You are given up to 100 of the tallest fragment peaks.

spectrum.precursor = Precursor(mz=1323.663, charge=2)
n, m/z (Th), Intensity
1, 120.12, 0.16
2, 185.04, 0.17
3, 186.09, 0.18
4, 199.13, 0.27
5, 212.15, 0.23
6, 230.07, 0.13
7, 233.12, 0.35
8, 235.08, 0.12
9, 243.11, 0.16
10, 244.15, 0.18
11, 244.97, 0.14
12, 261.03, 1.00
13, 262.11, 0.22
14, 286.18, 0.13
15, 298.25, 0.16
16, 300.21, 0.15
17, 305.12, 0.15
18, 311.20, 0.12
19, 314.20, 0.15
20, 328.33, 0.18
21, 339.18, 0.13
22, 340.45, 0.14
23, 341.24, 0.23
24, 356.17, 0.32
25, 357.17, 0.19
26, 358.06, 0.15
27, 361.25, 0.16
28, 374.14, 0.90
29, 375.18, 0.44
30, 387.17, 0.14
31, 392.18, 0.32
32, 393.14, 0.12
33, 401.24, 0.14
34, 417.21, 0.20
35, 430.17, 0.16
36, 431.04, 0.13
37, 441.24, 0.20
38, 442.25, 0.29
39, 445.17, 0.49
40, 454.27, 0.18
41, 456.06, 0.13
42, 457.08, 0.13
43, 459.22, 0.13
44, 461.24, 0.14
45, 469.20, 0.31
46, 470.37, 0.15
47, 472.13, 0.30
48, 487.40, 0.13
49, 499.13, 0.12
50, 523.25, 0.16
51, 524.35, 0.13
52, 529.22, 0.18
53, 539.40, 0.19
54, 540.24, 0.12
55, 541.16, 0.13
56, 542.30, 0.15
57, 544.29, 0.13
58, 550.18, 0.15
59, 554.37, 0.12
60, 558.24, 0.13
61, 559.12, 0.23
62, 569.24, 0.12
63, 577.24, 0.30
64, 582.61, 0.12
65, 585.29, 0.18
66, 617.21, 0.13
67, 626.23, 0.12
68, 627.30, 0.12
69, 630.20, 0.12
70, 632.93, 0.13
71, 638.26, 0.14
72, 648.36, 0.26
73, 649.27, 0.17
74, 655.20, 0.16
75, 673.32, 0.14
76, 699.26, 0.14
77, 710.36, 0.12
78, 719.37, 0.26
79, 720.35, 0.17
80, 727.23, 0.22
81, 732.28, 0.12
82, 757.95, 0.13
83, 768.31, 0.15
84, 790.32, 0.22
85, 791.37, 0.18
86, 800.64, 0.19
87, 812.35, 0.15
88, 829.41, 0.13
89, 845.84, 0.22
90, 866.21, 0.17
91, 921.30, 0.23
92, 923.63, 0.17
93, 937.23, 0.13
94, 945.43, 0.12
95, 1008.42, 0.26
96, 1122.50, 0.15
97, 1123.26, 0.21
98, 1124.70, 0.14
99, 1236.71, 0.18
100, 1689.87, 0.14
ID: EMLIADGIDPNELLNSMAAAK(cam)SGTK
Certainty: 0.90
Chemical formula: C111H188N30O40S2; Calculated mass: 2645.3041 Da; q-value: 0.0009; Precursor neutral mass: 2645.311 Da
Peak annotations: y3 305.12, y4 392.18, y5 577.24, y6 648.36, y7 719.37, y8 790.32, y9 921.30, y10 1008.42, y11 1122.50, b2 261.03, b3 374.14, b5 558.24, b6 673.32, y2-H2O 230.07, b2-H2O 243.11, b3-H2O 356.17, b4-H2O 469.20, b6-H2O 655.20, a2 233.12, a4 459.22, y4 iso1 393.14

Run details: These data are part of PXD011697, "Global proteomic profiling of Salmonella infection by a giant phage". The sample derives from Salmonella phage SPN3US. Experimental condition: material: cells; medium: M9CA medium with glucose. Digestion of the proteins employed trypsin. Which instrument? Orbitrap Fusion Lumos. MS2 resolution: low (0.5 m/z tolerance).